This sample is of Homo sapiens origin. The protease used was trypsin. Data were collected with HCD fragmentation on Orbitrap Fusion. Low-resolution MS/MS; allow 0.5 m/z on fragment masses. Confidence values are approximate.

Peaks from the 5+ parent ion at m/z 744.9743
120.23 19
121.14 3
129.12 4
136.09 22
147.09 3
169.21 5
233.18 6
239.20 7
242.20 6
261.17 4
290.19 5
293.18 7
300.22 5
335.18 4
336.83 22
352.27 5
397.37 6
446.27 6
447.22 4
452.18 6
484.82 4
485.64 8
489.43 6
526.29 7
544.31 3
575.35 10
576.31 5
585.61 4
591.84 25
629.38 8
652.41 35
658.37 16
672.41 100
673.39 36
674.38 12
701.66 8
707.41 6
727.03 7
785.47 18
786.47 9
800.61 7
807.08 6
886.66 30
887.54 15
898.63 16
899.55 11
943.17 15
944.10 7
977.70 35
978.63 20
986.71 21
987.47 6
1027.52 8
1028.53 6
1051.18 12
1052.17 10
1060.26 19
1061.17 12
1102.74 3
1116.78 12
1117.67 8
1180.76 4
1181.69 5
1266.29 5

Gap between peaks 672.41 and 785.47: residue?
The spacing of 113.06 matches leucine or isoleucine (L/I), whose residue mass is 113.08.

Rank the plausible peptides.
- HTIHIGKEGQHDVFGDISFLQGNYELLPGNQEK [secure, 99%]

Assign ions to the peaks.
- y_1, 147.09
- y_5, 575.35
- y_6, 672.41
- y_6²⁺, 336.83
- y_7, 785.47
- y_8, 898.63
- y_9, 1027.52
- b_2, 239.20
- b_3, 352.27
- b_4, 489.43
- b_13²⁺, 727.03
- b_16²⁺, 886.66
- b_17²⁺, 943.17
- b_17³⁺, 629.38
- b_18²⁺, 986.71
- b_18³⁺, 658.37
- b_19²⁺, 1060.26
- b_20²⁺, 1116.78
- b_21²⁺, 1180.76
- b_23²⁺, 1266.29
- y_1-H2O, 129.12
- b_18-H2O²⁺, 977.70
- b_19-H2O²⁺, 1051.18
- imm F, 120.23
- imm Y, 136.09
- y_6 M+1, 673.39
- y_7 M+1, 786.47
- y_9 M+1, 1028.53

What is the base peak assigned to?
At m/z 672.41 the ion is y_6, which denotes the last 6 residues (PGNQEK), charge 1+.

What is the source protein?
Cdc42 effector protein 3 (CDC42EP3, Q9UKI2), residues 40 to 72.

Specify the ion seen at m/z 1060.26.
mz=1060.26; ion=b_19²⁺; description=the first 19 residues (HTIHIGKEGQHDVFGDISF), charge 2+

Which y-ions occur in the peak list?
y1, y5, y6, y7, y8 and y9.